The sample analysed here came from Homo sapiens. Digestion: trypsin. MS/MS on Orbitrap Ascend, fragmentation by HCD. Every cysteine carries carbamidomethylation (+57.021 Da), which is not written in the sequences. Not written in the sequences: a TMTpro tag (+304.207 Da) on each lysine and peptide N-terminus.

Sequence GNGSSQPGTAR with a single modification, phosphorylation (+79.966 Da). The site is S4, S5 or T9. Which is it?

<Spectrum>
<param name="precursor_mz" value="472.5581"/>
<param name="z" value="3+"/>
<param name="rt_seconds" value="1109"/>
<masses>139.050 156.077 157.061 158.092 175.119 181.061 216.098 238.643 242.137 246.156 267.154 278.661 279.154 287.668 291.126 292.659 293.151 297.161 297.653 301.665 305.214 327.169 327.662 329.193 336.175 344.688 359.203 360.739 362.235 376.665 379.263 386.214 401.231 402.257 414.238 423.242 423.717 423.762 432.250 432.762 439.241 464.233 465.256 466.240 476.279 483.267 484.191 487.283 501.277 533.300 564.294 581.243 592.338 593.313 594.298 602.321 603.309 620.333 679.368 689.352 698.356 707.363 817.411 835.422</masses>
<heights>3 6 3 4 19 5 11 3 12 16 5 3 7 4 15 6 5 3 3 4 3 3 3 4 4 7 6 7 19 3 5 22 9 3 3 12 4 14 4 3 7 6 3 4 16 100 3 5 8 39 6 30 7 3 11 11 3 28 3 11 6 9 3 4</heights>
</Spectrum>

With the modification on T9 there is a fit to y5++ at 291.126, y5 at 581.243 and b5 at 707.363; with it on S5 there is not. A modification at T9 accounts for y5++ at 291.126, y5 at 581.243 and b4 at 620.333, whereas one at S4 does not. T9 bears the modification, and the peptide is GNGSSQPGT(+79.97)AR.

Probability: 99%
Labelled peaks: 158.092 -> y1-NH3 | 175.119 -> y1 | 216.098 -> int(SQ) | 242.137 -> y5-H3PO4++ | 246.156 -> y2 | 291.126 -> y5++ | 305.214 -> tag ion | 329.193 -> y3-H3PO4 | 362.235 -> b1 | 386.214 -> y4-H3PO4 | 476.279 -> b2 | 483.267 -> y5-H3PO4 | 484.191 -> y4 | 533.300 -> b3 | 581.243 -> y5 | 592.338 -> a4 | 602.321 -> b4-H2O | 603.309 -> b4-NH3 | 620.333 -> b4 | 679.368 -> a5 | 689.352 -> b5-H2O | 698.356 -> y7-H3PO4 | 707.363 -> b5 | 817.411 -> b6-H2O | 835.422 -> b6